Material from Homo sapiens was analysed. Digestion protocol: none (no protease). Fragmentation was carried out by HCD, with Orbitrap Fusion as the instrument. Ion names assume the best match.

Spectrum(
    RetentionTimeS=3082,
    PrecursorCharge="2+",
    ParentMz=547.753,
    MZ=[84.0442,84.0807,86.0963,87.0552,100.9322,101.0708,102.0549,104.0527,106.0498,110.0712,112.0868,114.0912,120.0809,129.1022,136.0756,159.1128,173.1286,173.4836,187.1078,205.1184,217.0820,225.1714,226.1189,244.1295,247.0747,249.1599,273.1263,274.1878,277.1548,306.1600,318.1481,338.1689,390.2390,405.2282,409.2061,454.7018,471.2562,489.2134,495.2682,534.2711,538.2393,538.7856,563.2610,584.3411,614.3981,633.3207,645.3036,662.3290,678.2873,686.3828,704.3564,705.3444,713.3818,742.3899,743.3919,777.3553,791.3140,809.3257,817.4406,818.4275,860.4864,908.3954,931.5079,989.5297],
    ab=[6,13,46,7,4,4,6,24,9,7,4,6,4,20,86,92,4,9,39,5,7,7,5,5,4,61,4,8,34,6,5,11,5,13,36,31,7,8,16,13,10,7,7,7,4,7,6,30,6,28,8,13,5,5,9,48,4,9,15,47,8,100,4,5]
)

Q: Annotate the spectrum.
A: 274.19 y2 +RV, 405.23 y3 +M, 534.27 y4 +E, 662.33 y5 +Q, 777.36 y6 +D, 908.40 y7 +M, 454.70 y7^2, 187.11 b2 +SV, 318.15 b3 +M, 489.21 b8^2, 645.30 y5-NH3, 159.11 a2, 84.04 immonium E-H2O, 101.07 immonium Q, 102.05 immonium E, 104.05 immonium M, 112.09 immonium R-NH3

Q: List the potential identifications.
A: SVMDQEMRV [confident]
Further peaks fit a co-eluting peptide: YLIDKNLES (2+), giving 106.05 y1, 277.15 b2, 390.24 b3, 705.34 y6, 818.43 y7, 860.49 b7, 931.51 y8, 989.53 b8